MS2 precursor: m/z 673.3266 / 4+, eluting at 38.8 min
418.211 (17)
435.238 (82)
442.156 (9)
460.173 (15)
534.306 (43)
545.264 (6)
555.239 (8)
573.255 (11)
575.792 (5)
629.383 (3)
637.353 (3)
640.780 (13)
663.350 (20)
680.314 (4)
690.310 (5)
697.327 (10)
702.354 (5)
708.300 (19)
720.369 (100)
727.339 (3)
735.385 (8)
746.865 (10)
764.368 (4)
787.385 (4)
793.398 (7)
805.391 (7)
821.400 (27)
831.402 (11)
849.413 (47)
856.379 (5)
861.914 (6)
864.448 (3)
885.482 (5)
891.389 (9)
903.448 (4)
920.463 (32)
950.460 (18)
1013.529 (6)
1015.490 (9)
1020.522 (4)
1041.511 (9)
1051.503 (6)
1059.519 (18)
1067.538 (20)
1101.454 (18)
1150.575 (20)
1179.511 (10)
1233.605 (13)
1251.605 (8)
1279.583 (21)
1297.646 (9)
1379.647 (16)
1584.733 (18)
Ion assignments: 418.21 = y3-NH3; 435.24 = y3; 534.31 = y4; 555.24 = b6-H2O; 573.26 = b6; 640.78 = b12 2+; 663.35 = y5; 697.33 = b13 2+; 702.35 = y6-H2O; 720.37 = y6; 727.34 = b8; 746.87 = b14 2+; 831.40 = y7-H2O; 849.41 = y7; 856.38 = b9; 861.91 = b16-H2O 2+; 950.46 = y8; 1051.50 = y9; 1059.52 = y18 2+; 1297.65 = y11
Best match: ITGDDAPGETWHIVFTTEGEVPYR
Reliability: very high
Modified residues: none
Chemical formula: C121H176N30O40
Precursor error: +4.2 ppm
Intensity explained: 55%
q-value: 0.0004
Measured neutral mass: 2689.277 Da

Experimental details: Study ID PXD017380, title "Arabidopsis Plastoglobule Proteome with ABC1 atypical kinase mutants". In terms of species, the sample is from Arabidopsis thaliana. Thylakoids pelleted from leaf homogenate; plastoglobules released by sonication and floated on sucrose, lyophilized; SDS-PAGE, lanes cut into 7 or 9 slices, in-gel trypsin digestion; label-free nano-LC-MS/MS on Q Exactive. Experimental condition: strain: Col-0; time: 2.5 weeks growth; medium: soil, 16 hour photoperiod. Peptides were generated by digestion with trypsin. MS used: Q Exactive.